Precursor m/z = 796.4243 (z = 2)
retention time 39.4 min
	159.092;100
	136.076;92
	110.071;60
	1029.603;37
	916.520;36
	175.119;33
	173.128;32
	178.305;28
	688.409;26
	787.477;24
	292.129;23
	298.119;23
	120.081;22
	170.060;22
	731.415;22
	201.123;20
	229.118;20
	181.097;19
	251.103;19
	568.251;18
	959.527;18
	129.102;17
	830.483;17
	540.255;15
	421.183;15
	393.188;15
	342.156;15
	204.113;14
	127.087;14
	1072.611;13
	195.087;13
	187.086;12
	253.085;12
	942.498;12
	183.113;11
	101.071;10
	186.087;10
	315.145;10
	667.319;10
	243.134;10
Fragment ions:
m/z 136.076: Y immonium
m/z 175.119: y1
m/z 731.415: y6
m/z 201.123: a2
m/z 229.118: b2
m/z 959.527: y8
m/z 830.483: y7
m/z 1072.611: y9
m/z 942.498: y8-NH3
m/z 101.071: Q immonium
Proposed peptides:
* LDYQLEVANVK[Carbamyl]TR, 0.85
* something else, 0.15
Mods: carbamylation on K11; Molecular formula: C69H114N20O23; Mass error: -1.6 ppm; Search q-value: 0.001; Taxon: Scylla paramamosain; Measured neutral mass: 1590.834 Da; Order not fixed by the main ion series: L1-D2, Y3-Q4, A8-T12

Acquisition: The origin of the sample is Scylla paramamosain. Peptides were produced with trypsin as the protease. Tandem mass spectra were obtained on Orbitrap Fusion Lumos by means of HCD fragmentation.